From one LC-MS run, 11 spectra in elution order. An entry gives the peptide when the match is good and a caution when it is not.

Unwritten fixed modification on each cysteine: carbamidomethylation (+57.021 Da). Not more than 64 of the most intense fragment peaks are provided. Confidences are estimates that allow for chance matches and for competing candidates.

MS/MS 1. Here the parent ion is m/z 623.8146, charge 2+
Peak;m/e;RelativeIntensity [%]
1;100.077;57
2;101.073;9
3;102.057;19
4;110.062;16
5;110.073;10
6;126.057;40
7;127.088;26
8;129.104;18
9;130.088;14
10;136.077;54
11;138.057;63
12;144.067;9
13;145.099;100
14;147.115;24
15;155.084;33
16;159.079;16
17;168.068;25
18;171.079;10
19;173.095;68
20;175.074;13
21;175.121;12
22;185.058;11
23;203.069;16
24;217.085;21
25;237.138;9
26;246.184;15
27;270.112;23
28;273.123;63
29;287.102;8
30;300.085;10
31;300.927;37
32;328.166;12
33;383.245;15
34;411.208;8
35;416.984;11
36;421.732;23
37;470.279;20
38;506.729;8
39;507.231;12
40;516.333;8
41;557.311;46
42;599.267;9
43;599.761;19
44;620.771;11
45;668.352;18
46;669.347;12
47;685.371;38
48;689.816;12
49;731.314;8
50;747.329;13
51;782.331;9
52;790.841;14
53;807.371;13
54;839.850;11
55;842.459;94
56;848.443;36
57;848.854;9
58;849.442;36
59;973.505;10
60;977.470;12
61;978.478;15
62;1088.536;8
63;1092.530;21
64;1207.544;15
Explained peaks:
- 175.121: y1 +R
- 516.333: y4 +NVK
- 842.459: y7 +PND
- 421.732: y7++
- 973.505: y8 +M
- 159.079: b2 +SA
- 273.123: b3 +N
Ranked matches:
1. SANMPNDNVKR as its M+1 isotope, 0.99
Backbone bonds with an ion: 5 of 10 | From protein: Probable transcriptional regulatory protein RAK27_06730 (RAK27_06730, A0AAW9K1Z0)

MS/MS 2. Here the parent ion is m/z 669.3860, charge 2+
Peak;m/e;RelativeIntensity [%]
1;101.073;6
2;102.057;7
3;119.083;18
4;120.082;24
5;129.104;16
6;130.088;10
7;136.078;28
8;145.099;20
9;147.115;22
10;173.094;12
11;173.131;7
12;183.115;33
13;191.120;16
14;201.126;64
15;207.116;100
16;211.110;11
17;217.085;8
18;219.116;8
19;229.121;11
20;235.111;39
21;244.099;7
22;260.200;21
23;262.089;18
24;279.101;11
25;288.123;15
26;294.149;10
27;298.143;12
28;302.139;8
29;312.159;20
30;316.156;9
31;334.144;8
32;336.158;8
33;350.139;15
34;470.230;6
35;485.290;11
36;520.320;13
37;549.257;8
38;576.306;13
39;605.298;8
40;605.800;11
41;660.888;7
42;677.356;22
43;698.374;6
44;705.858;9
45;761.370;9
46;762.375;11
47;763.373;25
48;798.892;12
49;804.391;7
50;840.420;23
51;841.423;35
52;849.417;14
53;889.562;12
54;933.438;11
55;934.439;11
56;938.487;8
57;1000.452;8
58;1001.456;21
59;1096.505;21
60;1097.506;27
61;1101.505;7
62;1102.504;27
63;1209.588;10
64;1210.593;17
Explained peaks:
- 147.115: y1 +K
- 260.200: y2 +I
- 520.320: y4 +PY
- 889.562: y7 +LQK
- 279.101: b2 +YN[+0.9840]
- 350.139: b3 +A
- 129.104: y1-H2O
- 130.088: y1-NH3
- 101.073: Imm-Q
- 136.078: Imm-Y
Ranked matches:
1. YN[+0.9840]AVLQKPYIK, 0.85
Backbone bonds with an ion: 6 of 10 | From protein: Peptide ABC transporter substrate-binding protein (RAK27_15790, A0AAW9JWV7)

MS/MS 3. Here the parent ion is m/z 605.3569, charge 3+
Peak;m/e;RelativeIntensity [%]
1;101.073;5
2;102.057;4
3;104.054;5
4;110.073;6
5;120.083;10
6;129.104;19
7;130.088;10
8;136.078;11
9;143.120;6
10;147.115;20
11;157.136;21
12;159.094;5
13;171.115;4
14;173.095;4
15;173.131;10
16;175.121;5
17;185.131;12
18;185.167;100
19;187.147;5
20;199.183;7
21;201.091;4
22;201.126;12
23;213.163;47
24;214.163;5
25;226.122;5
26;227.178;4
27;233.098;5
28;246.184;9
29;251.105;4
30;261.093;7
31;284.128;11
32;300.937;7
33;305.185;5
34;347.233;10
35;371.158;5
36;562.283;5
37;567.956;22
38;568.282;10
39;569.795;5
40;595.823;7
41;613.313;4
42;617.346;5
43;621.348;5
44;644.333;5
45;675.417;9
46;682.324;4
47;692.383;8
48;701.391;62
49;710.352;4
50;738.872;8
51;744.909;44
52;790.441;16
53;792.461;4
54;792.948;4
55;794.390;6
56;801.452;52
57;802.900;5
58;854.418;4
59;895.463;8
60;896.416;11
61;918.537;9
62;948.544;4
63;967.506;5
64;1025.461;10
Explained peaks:
- 147.115: y1 +K
- 246.184: y2 +V
- 347.233: y3 +T
- 675.417: y7
- 790.441: y8 +N[+0.9840]
- 918.537: y9 +K
- 617.346: y12++ +DSL
- 701.391: y14++ +PA
- 744.909: y15++ +S
- 801.452: y16++ +I
- 213.163: b2 +VI
- 129.104: y1-H2O
- 130.088: y1-NH3
- 692.383: y14-H2O++
- 185.167: a2
- 143.120: internal-AV-CO
- 171.115: internal-AV
- 173.095: internal-TA
- 173.131: internal-IS-CO
- 199.183: internal-II-CO
- 201.126: internal-IS
- 227.178: internal-II
- 284.128: internal-PAD
- 371.158: internal-SPAD
Ranked matches:
1. VIISPADSLKN[+0.9840]GTAVTVK, 0.98
Backbone bonds with an ion: 10 of 17 | From protein: HlyD family efflux transporter periplasmic adaptor subunit (RAK27_02255, A0AAW9JQ85)

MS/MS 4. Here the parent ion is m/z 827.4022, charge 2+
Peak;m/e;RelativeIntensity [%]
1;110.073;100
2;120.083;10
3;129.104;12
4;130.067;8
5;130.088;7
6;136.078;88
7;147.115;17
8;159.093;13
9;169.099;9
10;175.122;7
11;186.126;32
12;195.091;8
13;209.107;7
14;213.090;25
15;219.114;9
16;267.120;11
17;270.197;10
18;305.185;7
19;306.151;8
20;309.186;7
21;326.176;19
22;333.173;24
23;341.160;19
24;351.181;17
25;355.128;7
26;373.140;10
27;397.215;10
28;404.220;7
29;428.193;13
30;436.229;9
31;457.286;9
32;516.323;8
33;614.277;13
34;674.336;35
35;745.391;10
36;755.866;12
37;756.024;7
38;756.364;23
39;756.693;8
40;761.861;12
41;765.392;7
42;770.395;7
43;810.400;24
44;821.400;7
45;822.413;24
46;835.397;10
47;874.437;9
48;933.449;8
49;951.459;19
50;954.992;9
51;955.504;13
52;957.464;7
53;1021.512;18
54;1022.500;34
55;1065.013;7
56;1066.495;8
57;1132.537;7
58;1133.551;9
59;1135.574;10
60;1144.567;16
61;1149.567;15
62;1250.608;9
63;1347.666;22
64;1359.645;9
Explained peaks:
- 147.115: y1 +K
- 305.185: y3 +SA
- 436.229: y4 +M
- 765.392: y7 +SLE
- 822.413: y8 +G
- 951.459: y9 +E
- 1022.500: y10 +A
- 1135.574: y11 +L
- 1250.608: y12 +D
- 1347.666: y13 +P
- 674.336: y13++
- 755.866: y14++ +Y
- 306.151: b3 +AAY
- 129.104: y1-H2O
- 130.088: y1-NH3
- 933.449: y9-H2O
- 326.176: internal-PDL
- 397.215: internal-PDLA
- 136.078: Imm-Y
- 756.364: y14++ M+1
Ranked matches:
1. AAYPDLAEGSLEMSAK as its M+1 isotope, 0.90
Backbone bonds with an ion: 11 of 15 | From protein: MBL fold hydrolase (RAK27_11655, A0AAW9JUT2)

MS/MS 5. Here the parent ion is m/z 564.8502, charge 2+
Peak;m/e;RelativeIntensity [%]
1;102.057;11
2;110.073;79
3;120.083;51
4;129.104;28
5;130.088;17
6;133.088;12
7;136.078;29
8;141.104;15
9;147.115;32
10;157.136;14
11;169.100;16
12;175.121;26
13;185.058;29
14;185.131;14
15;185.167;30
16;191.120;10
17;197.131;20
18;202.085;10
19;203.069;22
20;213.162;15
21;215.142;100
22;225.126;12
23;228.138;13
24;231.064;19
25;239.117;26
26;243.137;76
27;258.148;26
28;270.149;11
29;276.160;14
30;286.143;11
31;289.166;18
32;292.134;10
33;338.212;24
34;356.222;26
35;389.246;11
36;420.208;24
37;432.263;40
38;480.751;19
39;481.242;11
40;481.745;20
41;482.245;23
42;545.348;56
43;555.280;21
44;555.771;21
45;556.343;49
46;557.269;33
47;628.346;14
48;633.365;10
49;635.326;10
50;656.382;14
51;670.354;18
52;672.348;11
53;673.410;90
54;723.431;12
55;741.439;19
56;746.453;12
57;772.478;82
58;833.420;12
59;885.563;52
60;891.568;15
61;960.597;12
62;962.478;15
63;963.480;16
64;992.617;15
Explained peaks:
- 175.121: y1 +R
- 432.263: y4 +SAV
- 545.348: y5 +L
- 673.410: y6 +Q
- 772.478: y7 +V
- 885.563: y8 +I
- 243.137: b2 +EI
- 356.222: b3 +I
- 656.382: y6-NH3
- 225.126: b2-H2O
- 338.212: b3-H2O
- 102.057: a1
- 215.142: a2
- 258.148: internal-SAV
Ranked matches:
1. EIIVQLSAVR as its M+1 isotope, 0.99
Backbone bonds with an ion: 6 of 9 | From protein: Metal-sensitive transcriptional regulator (RAK27_05860, A0AAW9K4J5)

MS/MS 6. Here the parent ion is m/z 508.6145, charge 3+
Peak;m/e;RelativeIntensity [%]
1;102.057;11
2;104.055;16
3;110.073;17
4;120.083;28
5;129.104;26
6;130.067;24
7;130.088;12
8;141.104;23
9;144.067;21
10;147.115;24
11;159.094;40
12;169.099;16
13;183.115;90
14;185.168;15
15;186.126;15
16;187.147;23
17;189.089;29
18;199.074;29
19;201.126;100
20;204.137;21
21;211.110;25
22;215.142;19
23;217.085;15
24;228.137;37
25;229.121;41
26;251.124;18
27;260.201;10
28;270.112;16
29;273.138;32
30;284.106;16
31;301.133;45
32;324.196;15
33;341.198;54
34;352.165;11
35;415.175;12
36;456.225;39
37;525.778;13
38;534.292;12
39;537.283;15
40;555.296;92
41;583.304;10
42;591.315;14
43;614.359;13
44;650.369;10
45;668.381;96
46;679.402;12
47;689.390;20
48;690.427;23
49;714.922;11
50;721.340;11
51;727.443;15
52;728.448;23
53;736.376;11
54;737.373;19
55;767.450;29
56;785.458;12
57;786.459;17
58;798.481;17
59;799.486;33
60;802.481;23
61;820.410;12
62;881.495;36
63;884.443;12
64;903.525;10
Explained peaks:
- 147.115: y1 +K
- 204.137: y2 +G
- 341.198: y3 +H
- 456.225: y4 +D
- 555.296: y5 +V
- 668.381: y6 +I
- 767.450: y7 +V
- 881.495: y8 +N
- 534.292: y9++ +W
- 591.315: y10++ +N
- 229.121: b2 +EV
- 129.104: y1-H2O
- 130.088: y1-NH3
- 186.126: y2-H2O
- 537.283: y5-H2O
- 650.369: y6-H2O
- 525.778: y9-NH3++
- 211.110: b2-H2O
- 324.196: b3-H2O
- 102.057: a1
- 201.126: a2
- 228.137: internal-LN
- 273.138: internal-NW-CO
- 301.133: internal-NW
- 352.165: internal-VDH
- 415.175: internal-NWN
- 110.073: Imm-H
- 159.094: Imm-W
Ranked matches:
1. EVLNWNVIVDHGK as its M+1 isotope, 0.99
Backbone bonds with an ion: 11 of 12 | From protein: Acyltransferase family protein (RAK27_05825, A0AAW9K1D4)

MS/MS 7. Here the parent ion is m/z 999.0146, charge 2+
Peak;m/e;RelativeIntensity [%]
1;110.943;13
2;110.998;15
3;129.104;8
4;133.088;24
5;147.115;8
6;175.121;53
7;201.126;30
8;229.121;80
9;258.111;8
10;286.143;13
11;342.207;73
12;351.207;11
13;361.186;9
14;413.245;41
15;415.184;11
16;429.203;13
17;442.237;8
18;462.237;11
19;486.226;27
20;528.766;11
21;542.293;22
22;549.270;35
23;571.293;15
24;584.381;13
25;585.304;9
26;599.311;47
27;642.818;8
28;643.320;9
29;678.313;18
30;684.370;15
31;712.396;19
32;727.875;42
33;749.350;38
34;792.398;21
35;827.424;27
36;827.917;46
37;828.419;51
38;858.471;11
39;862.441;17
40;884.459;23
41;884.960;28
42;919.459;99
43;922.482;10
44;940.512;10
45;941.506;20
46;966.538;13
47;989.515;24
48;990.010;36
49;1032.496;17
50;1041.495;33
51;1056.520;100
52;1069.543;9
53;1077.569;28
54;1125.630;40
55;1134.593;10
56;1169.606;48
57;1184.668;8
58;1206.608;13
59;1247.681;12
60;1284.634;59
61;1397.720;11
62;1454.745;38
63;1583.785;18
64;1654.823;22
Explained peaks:
- 175.121: y1 +R
- 361.186: y3 +AD
- 462.237: y4 +T
- 549.270: y5 +S
- 678.313: y6 +E
- 749.350: y7 +A
- 862.441: y8 +L
- 919.459: y9 +G
- 1056.520: y10 +H
- 528.766: y10++
- 1169.606: y11 +I
- 585.304: y11++
- 1284.634: y12 +D
- 642.818: y12++
- 1397.720: y13 +I
- 1454.745: y14 +G
- 727.875: y14++
- 1583.785: y15 +E
- 792.398: y15++
- 1654.823: y16 +A
- 827.917: y16++
- 884.459: y17++ +I
- 229.121: b2 +DL
- 342.207: b3 +I
- 413.245: b4 +A
- 542.293: b5 +E
- 599.311: b6 +G
- 712.396: b7 +I
- 827.424: b8 +D
- 940.512: b9 +I
- 1077.569: b10 +H
- 1134.593: b11 +G
- 1247.681: b12 +L
- 201.126: a2
- 989.515: prec-H2O++
- 990.010: prec-NH3++
- 258.111: internal-AEG
- 286.143: internal-GID
- 643.320: y12++ M+1
- 828.419: y16++ M+1
- 884.960: y17++ M+1
Ranked matches:
1. DLIAEGIDIHGLAESTADR as its M+1 isotope, 0.99
Backbone bonds with an ion: 16 of 18 | From protein: ATP-binding cassette domain-containing protein (RAK27_07300, A0AAW9JS76)

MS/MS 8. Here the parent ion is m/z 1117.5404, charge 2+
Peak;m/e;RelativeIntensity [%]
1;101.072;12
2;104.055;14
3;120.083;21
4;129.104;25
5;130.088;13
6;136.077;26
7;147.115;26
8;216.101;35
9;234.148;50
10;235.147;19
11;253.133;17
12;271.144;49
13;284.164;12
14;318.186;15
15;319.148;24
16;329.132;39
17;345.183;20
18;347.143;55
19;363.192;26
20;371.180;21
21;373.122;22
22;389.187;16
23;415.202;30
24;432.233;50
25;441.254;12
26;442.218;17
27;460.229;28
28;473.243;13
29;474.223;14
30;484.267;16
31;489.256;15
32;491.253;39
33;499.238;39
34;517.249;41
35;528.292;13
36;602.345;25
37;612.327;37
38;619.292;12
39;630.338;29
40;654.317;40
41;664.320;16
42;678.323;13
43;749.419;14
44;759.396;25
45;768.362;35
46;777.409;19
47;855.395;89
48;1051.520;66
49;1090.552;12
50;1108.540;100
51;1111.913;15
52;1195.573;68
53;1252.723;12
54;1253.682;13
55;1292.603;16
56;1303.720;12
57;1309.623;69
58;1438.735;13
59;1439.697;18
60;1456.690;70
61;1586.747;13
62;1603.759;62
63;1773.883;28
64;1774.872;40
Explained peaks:
- 147.115: y1 +K
- 234.148: y2 +S
- 363.192: y3 +E
- 491.253: y4 +Q
- 654.317: y5 +Y
- 768.362: y6 +N
- 855.395: y7 +S
- 1051.520: y9 +PV
- 1108.540: y10 +G
- 1195.573: y11 +S
- 1309.623: y12 +N
- 1456.690: y13 +F
- 1603.759: y14 +F
- 1773.883: y16 +GL
- 216.101: b3 +AGS
- 347.143: b4 +M
- 460.229: b5 +I
- 517.249: b6 +G
- 630.338: b7 +L
- 777.409: b8 +F
- 129.104: y1-H2O
- 130.088: y1-NH3
- 345.183: y3-H2O
- 473.243: y4-H2O
- 474.223: y4-NH3
- 1292.603: y12-NH3
- 1586.747: y14-NH3
- 329.132: b4-H2O
- 442.218: b5-H2O
- 499.238: b6-H2O
- 612.327: b7-H2O
- 759.396: b8-H2O
- 101.072: a2
- 319.148: a4
- 432.233: a5
- 489.256: a6
- 602.345: a7
- 284.164: internal-PVS
- 318.186: internal-GLF
- 389.187: internal-GSMI
- 104.055: Imm-M
- 120.083: Imm-F
- 136.077: Imm-Y
- 1774.872: y16 M+1
Ranked matches:
1. AGSMIGLFFNSGPVSNYQESK as its M+1 isotope, 0.90
Backbone bonds with an ion: 17 of 20 | From protein: Glutamate-1-semialdehyde 2,1-aminomutase (hemL, A0AAW9JUB4)

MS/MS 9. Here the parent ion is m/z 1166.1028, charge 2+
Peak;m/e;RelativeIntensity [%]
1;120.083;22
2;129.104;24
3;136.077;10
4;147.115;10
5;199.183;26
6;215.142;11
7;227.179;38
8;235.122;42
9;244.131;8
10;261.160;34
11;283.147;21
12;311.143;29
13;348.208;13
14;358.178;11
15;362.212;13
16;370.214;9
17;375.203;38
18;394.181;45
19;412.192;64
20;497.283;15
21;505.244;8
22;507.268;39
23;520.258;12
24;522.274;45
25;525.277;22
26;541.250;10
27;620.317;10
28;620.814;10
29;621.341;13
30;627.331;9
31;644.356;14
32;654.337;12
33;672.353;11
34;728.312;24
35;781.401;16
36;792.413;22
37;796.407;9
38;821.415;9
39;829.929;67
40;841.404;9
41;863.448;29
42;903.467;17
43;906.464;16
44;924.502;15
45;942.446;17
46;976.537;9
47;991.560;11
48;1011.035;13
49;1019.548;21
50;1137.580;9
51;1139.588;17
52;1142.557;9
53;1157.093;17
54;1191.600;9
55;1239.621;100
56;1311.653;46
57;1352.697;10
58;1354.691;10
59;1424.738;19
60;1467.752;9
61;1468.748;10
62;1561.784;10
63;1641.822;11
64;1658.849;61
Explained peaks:
- 147.115: y1 +K
- 261.160: y2 +N
- 375.203: y3 +N
- 522.274: y4 +F
- 621.341: y5 +V
- 792.413: y7 +GN
- 863.448: y8 +A
- 976.537: y9 +I
- 1311.653: y12 +GDY
- 1424.738: y13 +I
- 1561.784: y14 +H
- 781.401: y14++
- 1658.849: y15 +P
- 829.929: y15++
- 903.467: y16++ +F
- 311.143: b2 +FY
- 412.192: b3 +T
- 525.277: b4 +L
- 672.353: b5 +F
- 906.464: b7 +PH
- 1019.548: b8 +I
- 1191.600: b10 +GD
- 1467.752: b12 +YI
- 129.104: y1-H2O
- 244.131: y2-NH3
- 358.178: y3-NH3
- 505.244: y4-NH3
- 1641.822: y15-NH3
- 821.415: y15-NH3++
- 394.181: b3-H2O
- 507.268: b4-H2O
- 654.337: b5-H2O
- 283.147: a2
- 497.283: a4
- 644.356: a5
- 991.560: a8
- 1157.093: prec-NH3++
- 215.142: internal-TL
- 235.122: internal-PH
- 348.208: internal-PHI
- 362.212: internal-TLF
- 520.258: internal-PHIGD
- 120.083: Imm-F
- 136.077: Imm-Y
- 1468.748: b12 M+1
Ranked matches:
1. FYTLFPHIGDYIAGNVFNNK as its M+1 isotope, 0.99
Backbone bonds with an ion: 16 of 19 | From protein: SDR family oxidoreductase (RAK27_05815, A0AAW9K353)

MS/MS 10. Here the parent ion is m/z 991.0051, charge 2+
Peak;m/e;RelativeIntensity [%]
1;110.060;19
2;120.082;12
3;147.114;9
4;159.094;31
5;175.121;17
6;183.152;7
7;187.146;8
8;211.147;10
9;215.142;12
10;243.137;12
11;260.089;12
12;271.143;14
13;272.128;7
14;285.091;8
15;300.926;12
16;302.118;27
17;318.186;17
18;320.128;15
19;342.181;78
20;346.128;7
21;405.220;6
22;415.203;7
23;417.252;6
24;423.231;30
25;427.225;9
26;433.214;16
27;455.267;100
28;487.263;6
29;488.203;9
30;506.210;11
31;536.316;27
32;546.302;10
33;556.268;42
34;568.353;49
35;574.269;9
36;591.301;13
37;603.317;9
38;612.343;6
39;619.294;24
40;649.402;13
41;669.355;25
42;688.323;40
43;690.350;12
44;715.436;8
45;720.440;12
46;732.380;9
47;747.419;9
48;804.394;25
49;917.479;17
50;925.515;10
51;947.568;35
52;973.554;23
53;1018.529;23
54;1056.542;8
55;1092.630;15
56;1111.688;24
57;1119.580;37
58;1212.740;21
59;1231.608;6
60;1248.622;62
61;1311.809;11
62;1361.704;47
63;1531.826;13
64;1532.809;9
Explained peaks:
- 175.121: y1 +R
- 417.252: y3 +LE
- 603.317: y5 +GE
- 690.350: y6 +S
- 804.394: y7 +N
- 917.479: y8 +L
- 1018.529: y9 +T
- 1119.580: y10 +T
- 1248.622: y11 +E
- 1361.704: y12 +I
- 1531.826: y14 +GL
- 302.118: b2 +WD
- 506.210: b4 +FG
- 619.294: b5 +L
- 732.380: b6 +I
- 488.203: b4-H2O
- 591.301: a5
- 318.186: internal-FGL
- 320.128: internal-DFG
- 433.214: internal-DFGL
- 120.082: Imm-F
- 159.094: Imm-W
Ranked matches:
1. WDFGLIETTLNSGELER as its M+1 isotope, 0.99
Backbone bonds with an ion: 13 of 16 | From protein: LysR family transcriptional regulator (RAK27_06700, A0AAW9JRV8)

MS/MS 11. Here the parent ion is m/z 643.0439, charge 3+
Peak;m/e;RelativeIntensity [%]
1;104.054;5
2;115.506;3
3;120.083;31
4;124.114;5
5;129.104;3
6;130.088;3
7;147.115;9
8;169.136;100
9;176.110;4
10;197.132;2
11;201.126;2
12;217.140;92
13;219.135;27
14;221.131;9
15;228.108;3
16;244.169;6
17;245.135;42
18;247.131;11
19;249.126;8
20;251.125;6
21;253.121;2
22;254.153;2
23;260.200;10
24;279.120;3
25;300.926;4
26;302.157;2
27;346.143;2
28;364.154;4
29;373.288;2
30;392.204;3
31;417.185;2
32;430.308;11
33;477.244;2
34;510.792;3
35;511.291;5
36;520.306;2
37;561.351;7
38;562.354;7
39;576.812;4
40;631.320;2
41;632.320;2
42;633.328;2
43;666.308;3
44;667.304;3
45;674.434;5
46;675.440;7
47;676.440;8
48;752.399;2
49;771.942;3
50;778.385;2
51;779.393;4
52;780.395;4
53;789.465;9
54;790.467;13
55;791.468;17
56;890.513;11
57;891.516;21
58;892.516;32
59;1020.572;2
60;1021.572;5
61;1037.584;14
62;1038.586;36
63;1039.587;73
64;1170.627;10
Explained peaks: nothing assigned
Ranked matches: unknown

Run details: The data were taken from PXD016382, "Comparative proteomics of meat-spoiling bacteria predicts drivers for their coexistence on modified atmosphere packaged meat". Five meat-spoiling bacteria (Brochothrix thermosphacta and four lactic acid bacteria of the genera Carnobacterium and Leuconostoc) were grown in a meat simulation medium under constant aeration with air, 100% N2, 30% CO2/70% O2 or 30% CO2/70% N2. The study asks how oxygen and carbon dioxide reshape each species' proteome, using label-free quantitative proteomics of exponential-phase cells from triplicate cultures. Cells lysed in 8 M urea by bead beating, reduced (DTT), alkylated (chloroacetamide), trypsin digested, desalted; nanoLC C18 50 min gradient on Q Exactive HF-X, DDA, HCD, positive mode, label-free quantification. The sample: material: bacterial cells; medium: meat simulation medium; time: exponential growth phase. Protein cleavage by trypsin. Instrument: Q Exactive HF-X (fragmentation by HCD).